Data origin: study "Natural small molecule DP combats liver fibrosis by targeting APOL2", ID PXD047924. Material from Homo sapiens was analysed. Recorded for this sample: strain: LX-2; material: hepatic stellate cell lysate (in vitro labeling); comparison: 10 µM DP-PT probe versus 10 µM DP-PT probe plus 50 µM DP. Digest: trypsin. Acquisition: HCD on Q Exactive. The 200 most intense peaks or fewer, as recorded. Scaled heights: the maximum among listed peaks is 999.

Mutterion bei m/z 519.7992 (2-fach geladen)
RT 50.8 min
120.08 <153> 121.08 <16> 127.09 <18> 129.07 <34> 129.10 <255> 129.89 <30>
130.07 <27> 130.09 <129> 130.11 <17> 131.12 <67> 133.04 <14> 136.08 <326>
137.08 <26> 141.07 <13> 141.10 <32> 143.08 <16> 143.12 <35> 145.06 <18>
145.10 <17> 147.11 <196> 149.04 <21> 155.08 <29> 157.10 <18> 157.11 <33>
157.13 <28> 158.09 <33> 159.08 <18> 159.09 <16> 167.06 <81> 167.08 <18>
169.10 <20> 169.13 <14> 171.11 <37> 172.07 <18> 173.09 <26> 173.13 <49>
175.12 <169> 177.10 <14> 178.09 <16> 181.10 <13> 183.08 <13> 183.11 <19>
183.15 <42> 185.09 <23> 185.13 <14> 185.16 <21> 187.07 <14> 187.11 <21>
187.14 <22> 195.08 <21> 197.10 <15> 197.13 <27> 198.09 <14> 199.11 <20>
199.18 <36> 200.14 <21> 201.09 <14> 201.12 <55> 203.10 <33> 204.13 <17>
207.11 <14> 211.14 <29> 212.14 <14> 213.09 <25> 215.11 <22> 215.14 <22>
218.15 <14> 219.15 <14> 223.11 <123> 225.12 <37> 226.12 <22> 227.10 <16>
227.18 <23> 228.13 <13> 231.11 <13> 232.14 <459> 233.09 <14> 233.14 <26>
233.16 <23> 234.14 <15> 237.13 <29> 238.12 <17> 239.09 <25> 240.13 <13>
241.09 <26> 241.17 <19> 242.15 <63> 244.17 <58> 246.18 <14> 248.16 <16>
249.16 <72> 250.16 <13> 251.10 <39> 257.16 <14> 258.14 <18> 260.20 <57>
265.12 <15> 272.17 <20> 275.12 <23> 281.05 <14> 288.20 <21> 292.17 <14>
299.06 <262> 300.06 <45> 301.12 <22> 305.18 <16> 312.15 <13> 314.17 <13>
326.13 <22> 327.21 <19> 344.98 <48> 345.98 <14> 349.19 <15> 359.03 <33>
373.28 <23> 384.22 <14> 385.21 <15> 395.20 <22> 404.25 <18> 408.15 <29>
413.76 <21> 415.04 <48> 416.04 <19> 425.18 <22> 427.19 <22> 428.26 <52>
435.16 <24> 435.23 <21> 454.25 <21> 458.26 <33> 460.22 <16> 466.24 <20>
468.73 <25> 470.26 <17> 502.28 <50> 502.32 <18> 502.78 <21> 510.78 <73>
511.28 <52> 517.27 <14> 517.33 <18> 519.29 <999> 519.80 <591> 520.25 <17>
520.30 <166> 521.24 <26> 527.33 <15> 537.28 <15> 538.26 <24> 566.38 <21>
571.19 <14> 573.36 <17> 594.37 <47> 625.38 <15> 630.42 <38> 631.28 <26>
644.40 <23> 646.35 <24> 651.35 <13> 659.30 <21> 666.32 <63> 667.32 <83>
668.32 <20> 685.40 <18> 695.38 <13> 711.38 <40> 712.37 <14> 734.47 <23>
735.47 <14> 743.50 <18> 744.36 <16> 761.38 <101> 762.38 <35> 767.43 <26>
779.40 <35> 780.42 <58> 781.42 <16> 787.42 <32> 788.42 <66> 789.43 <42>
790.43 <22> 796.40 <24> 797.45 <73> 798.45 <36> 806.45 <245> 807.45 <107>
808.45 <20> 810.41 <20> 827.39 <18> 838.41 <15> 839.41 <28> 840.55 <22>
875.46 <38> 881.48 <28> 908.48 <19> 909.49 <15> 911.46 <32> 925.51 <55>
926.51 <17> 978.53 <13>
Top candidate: LQH[Oxidation]AAELIK
Reliability: probable, 90%
Modified residues: oxidation on H3; Monoisotopic mass: 1037.5869 Da; Precursor mass error: -3.0 ppm; Share of listed intensity explained: 23%; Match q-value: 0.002; From protein: Programmed cell death 6-interacting protein (PDCD6IP, Q8WUM4); Position in protein: 277-285; Taxon: Homo sapiens; Measured neutral mass: 1037.584 Da
Fragment ions:
147.11  y1
260.20  y2
373.28  y3
502.32  y4
573.36  y5
644.40  y6
797.45  y7
925.51  y8
242.15  b2
395.20  b3
466.24  b4
537.28  b5
666.32  b6
779.40  b7
129.10  y1-18
130.09  y1-17
780.42  y7-17
908.48  y8-17
454.25  y8-18^2
225.12  b2-17
875.46  b8-17
519.80  p^2
520.30  p^2+i
781.42  y7-17+i
798.45  y7+i
909.49  y8-17+i
926.51  y8+i